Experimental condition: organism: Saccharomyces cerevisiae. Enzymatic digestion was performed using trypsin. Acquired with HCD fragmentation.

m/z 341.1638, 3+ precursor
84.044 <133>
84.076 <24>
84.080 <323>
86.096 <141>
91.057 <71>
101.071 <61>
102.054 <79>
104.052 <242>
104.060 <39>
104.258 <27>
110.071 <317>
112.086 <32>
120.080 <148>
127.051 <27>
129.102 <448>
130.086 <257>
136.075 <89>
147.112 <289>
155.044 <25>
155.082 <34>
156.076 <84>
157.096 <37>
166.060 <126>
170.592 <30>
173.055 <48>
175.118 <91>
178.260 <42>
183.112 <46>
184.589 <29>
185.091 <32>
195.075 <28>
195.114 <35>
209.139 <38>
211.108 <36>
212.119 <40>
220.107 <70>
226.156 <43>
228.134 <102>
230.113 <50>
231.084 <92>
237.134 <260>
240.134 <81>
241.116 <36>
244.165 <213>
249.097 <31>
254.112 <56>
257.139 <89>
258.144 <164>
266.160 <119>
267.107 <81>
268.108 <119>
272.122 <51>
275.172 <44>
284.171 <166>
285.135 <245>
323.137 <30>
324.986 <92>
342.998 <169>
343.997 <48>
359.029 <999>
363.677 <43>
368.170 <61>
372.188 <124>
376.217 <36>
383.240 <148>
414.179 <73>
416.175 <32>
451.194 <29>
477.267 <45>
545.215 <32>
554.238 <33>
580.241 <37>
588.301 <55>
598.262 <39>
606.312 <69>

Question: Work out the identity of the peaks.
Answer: 84.044 Imm-E-H2O, 84.080 Imm-K-NH3, 101.071 Imm-Q, 102.054 Imm-E, 104.052 Imm-M, 110.071 Imm-H, 120.080 Imm-F, 129.102 y1-H2O, 130.086 y1-NH3, 147.112 y1, 258.144 y2-NH3, 275.172 y2, 363.677 y6-NH3^2, 372.188 y6^2, 376.217 y3, 414.179 int FHE, 416.175 b3, 477.267 y4, 545.215 b4, 588.301 y5-H2O, 606.312 y5

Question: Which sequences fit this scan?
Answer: MFHETTQK (0.99)

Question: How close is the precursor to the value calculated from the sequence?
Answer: m/z calculated: 341.1639. Resulting error: -0.3 ppm.